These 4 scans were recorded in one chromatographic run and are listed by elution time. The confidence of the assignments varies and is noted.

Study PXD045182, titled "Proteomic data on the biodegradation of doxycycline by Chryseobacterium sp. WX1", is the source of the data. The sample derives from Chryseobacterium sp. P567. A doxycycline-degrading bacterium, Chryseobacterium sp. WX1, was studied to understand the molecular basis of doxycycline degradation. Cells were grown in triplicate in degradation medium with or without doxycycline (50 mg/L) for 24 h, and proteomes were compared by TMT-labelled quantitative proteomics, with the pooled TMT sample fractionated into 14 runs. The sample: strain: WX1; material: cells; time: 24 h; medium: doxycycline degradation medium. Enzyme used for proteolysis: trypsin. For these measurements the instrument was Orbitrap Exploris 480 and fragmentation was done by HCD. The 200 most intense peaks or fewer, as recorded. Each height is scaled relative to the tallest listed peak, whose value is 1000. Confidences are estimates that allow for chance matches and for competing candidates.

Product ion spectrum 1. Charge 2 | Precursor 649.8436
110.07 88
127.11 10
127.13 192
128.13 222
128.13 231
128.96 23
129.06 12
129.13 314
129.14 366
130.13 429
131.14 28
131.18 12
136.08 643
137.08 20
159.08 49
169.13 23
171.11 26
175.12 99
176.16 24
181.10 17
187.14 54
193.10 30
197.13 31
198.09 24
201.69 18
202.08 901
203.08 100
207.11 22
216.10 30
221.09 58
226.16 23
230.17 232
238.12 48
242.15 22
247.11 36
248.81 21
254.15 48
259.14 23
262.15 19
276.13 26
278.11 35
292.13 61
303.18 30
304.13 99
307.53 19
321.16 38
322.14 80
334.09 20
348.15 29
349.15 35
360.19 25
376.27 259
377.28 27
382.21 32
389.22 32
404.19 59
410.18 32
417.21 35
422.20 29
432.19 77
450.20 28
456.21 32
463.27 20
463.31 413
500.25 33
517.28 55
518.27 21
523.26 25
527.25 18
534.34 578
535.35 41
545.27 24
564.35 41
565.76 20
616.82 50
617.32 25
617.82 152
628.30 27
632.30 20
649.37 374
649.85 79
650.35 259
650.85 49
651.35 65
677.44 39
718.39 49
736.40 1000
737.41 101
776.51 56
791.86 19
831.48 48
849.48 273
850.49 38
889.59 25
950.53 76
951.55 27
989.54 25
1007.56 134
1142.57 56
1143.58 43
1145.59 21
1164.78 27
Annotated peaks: y1 at 376.27; y2 at 463.31; y3 at 534.34; y5 at 736.40; y6 at 849.48; y7 at 950.53; y8 at 1007.56; b3 at 292.13; b4 at 349.15; b5 at 450.20; y5-H2O at 718.39; y5-NH3^2 at 360.19; y6-H2O at 831.48; y8-H2O at 989.54; b5-H2O at 432.19; b6-H2O at 545.27; b7-H2O at 632.30; a4 at 321.16; a5 at 422.20; prec^2 at 649.85; GT internal at 159.08; YG-CO internal at 193.10; YG internal at 221.09; YGT-H2O internal at 304.13; YGT internal at 322.14; Imm-Y at 136.08; cleaved tag at 230.17; reporter ion at 127.13; reporter ion at 128.13; reporter ion at 128.13; reporter ion at 129.13; reporter ion at 129.14; reporter ion at 130.13; reporter ion at 131.14; Imm-Y+i at 137.08; y1+i at 377.28; y3+i at 535.35; y5+i at 737.41; y6+i at 850.49
ID: GAYGTLSDASK(+229.16)
Assignment confidence: high
Competing matches: none
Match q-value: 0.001
Stretches of unproven order: G1-Y3, S7-D8

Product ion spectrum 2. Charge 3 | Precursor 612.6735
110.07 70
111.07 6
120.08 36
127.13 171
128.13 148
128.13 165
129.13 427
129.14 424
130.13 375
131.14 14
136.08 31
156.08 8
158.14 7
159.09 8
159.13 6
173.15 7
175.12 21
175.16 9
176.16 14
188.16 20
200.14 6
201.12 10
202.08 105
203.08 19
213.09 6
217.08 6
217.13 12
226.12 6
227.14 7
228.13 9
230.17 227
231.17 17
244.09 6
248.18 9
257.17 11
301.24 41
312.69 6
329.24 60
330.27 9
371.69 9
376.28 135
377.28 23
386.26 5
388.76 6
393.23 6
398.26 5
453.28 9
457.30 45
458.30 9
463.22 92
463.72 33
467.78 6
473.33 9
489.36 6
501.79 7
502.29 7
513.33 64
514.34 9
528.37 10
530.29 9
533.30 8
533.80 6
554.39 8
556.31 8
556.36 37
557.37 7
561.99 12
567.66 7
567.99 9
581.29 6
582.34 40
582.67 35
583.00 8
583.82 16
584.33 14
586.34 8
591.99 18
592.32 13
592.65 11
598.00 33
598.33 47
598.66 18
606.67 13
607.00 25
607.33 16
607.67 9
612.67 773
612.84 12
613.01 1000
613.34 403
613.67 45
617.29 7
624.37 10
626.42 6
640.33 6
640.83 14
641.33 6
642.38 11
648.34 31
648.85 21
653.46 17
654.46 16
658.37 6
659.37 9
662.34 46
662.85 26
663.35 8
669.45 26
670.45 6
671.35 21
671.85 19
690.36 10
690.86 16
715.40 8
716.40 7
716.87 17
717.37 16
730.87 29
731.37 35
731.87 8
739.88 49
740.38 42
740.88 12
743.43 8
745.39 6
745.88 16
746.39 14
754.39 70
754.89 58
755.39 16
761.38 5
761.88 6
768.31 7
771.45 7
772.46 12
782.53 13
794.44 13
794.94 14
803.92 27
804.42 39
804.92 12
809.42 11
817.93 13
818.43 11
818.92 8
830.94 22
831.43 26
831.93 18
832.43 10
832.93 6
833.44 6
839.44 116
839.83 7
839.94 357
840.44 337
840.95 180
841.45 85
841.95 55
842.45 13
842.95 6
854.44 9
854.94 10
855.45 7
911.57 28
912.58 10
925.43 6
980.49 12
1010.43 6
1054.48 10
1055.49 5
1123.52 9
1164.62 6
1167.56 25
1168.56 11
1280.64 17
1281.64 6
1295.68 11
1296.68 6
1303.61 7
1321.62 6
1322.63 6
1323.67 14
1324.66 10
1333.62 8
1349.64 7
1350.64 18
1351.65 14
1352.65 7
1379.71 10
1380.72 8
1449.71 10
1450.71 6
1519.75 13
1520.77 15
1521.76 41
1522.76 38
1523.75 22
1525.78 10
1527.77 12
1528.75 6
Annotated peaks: y1 at 376.28; y2 at 513.33; y2^2 at 257.17; y3 at 642.38; y4 at 743.43; y6 at 1054.48; y7 at 1167.56; y8 at 1280.64; y8^2 at 640.83; y9 at 1379.71; y9^2 at 690.36; y10^2 at 754.39; b1 at 329.24; b2 at 457.30; b3 at 556.36; b4 at 669.45; b5 at 782.53; b9 at 1323.67; b10^2 at 730.87; y3-H2O at 624.37; y3-H2O^2 at 312.69; y10-H2O^2 at 745.39; y10-NH3^2 at 745.88; a1 at 301.24; a3 at 528.37; a9 at 1295.68; prec-H2O^3 at 606.67; prec-NH3^3 at 607.00; prec^3 at 612.67; Imm-H at 110.07; cleaved tag at 230.17; reporter ion at 127.13; reporter ion at 128.13; reporter ion at 128.13; reporter ion at 129.13; reporter ion at 129.14; reporter ion at 130.13; reporter ion at 131.14; Imm-H+i at 111.07; cleaved tag+i at 231.17; y1+i at 377.28; b2+i at 458.30; y2+i at 514.34; b3+i at 557.37; prec-NH3^3+i at 607.33; prec-NH3^3+2i at 607.67; prec^3+i at 613.01; prec^3+2i at 613.34; prec^3+3i at 613.67; y8^2+i at 641.33; b4+i at 670.45; y9^2+i at 690.86; b10^2+i at 731.37; b10^2+2i at 731.87; y10-NH3^2+i at 746.39; y10^2+i at 754.89; y10^2+2i at 755.39; y6+i at 1055.49; y7+i at 1168.56; y8+i at 1281.64; a9+i at 1296.68; y9+i at 1380.72
ID: (+229.16)-VQVILEC(+57.02)TEHK(+229.16) and a sodium ion in place of a proton (+21.982 Da), position not fixed by the fragments
Assignment confidence: fairly high
Competing matches: none

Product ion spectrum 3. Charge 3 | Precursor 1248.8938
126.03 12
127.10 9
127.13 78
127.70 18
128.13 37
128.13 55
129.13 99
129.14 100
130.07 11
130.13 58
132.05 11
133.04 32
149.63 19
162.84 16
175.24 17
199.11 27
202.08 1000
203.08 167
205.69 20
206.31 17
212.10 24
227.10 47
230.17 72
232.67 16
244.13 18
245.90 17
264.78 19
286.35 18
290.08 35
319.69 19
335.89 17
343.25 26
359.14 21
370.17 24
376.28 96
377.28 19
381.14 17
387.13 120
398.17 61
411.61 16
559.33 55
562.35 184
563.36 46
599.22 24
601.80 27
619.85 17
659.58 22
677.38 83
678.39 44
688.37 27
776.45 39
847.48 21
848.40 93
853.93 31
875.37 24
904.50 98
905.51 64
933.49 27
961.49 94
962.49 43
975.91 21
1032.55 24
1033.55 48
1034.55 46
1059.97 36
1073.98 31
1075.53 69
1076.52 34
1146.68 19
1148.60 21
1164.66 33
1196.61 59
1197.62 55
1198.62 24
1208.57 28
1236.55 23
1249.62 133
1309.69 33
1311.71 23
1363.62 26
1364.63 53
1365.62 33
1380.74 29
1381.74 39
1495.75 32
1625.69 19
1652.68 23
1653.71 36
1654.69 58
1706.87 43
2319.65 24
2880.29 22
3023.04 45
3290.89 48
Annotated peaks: y1 at 376.28; y2 at 562.35; y3 at 677.38; y4 at 776.45; y5 at 847.48; y6 at 904.50; y7 at 1033.55; y8 at 1196.61; y9 at 1309.69; y10 at 1380.74; y11 at 1495.75; y13 at 1706.87; y13^2 at 853.93; b1 at 343.25; b3 at 559.33; b4 at 688.37; b5 at 848.40; b6 at 961.49; b7 at 1075.53; b10 at 1363.62; b12 at 1652.68; a6 at 933.49; C(+57.02)EP internal at 387.13; PNN(+0.98)A internal at 398.17; Imm-C(cam) at 133.04; cleaved tag at 230.17; reporter ion at 127.13; reporter ion at 128.13; reporter ion at 128.13; reporter ion at 129.13; reporter ion at 129.14; reporter ion at 130.13; y1+i at 377.28; y2+i at 563.36; y3+i at 678.39; y6+i at 905.51; b6+i at 962.49; y7+i at 1034.55; b7+i at 1076.52; y8+i at 1197.62; y8+2i at 1198.62; y10+i at 1381.74
ID: (+229.16)-ITDEC(+57.02)INC(+57.02)GAC(+57.02)EPEC(+57.02)PNN(+0.98)AIYEGAVDWK(+229.16)
Assignment confidence: medium
Competing matches: (+229.16)-ITDEC(+57.02)INC(+57.02)GAC(+57.02)EPEC(+57.02)PN(+0.98)NAIYEGAVDWK(+229.16) - very low

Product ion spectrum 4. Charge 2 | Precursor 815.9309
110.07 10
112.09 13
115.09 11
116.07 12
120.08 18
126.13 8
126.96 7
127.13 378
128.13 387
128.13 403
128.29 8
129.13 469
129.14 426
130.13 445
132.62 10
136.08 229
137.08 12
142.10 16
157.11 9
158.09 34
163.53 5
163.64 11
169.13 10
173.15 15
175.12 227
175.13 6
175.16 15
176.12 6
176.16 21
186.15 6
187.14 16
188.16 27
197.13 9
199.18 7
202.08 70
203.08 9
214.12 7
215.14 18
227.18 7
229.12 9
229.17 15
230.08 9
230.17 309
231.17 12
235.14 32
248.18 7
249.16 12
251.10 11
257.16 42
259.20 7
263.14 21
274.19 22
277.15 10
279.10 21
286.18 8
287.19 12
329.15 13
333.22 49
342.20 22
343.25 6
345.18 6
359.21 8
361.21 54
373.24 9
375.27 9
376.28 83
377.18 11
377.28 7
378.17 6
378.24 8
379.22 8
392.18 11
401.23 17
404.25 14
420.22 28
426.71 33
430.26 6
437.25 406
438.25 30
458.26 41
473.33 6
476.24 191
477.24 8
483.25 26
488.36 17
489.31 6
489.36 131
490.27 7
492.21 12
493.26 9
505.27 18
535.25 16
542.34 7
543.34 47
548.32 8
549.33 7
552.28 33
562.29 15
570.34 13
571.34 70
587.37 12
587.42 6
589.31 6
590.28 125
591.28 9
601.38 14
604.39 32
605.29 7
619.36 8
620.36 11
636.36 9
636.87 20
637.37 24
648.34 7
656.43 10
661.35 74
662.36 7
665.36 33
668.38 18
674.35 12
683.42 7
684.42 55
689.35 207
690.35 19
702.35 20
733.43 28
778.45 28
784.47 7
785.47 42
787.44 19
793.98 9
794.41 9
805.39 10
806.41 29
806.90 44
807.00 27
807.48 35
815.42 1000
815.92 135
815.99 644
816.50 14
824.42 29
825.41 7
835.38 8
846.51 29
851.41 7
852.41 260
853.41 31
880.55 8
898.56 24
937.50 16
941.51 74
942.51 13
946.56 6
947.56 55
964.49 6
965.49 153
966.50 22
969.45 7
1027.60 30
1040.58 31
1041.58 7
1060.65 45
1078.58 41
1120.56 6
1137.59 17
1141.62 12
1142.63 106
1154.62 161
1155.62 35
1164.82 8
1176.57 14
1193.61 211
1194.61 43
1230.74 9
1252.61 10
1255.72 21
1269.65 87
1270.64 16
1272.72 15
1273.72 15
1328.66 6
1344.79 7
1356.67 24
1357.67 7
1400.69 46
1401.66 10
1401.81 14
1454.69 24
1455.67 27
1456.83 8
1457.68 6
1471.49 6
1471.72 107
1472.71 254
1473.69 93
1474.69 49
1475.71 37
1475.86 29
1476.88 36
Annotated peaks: y1 at 175.12; y2 at 274.19; y3 at 437.25; y4 at 552.28; y5 at 665.36; y6 at 778.45; y7 at 941.51; y8 at 1040.58; y9 at 1154.62; y10 at 1269.65; b1 at 361.21; b2 at 476.24; b3 at 590.28; b4 at 689.35; b5 at 852.41; b6 at 965.49; b7 at 1078.58; b8 at 1193.61; b9 at 1356.67; y1-H2O at 157.11; y1-NH3 at 158.09; y2-NH3 at 257.16; y3-NH3 at 420.22; y4-NH3 at 535.25; y5-NH3 at 648.34; y9-NH3 at 1137.59; y10-NH3 at 1252.61; b5-NH3 at 835.38; a1 at 333.22; a3 at 562.29; a4 at 661.35; a5 at 824.42; a6 at 937.50; II-CO internal at 199.18; NV internal at 214.12; II internal at 227.18; ID internal at 229.12; N(+0.98)N internal at 230.08; VY-CO internal at 235.14; YI-CO internal at 249.16; DY-CO internal at 251.10; VY internal at 263.14; YI internal at 277.15; DY internal at 279.10; N(+0.98)NV internal at 329.15; IID internal at 342.20; NVY internal at 377.18; DYV internal at 378.17; IDY internal at 392.18; NVYI internal at 490.27; N(+0.98)NVY internal at 492.21; YIID internal at 505.27; Imm-R-NH3 at 112.09; Imm-Y at 136.08; cleaved tag at 230.17; reporter ion at 126.13; reporter ion at 127.13; reporter ion at 128.13; reporter ion at 128.13; reporter ion at 129.13; reporter ion at 129.14; reporter ion at 130.13; Imm-Y+i at 137.08; y1+i at 176.12; cleaved tag+i at 231.17; y3+i at 438.25; b2+i at 477.24; a4+i at 662.36; b4+i at 690.35; b5+i at 853.41; y7+i at 942.51; b6+i at 966.50; y8+i at 1041.58; y9+i at 1155.62; b8+i at 1194.61; y10+i at 1270.64; b9+i at 1357.67
ID: (+229.16)-MN(+0.98)NVYIIDYVR picked at isotope +1
Assignment confidence: fairly high
Competing matches: none
Stretches of unproven order: none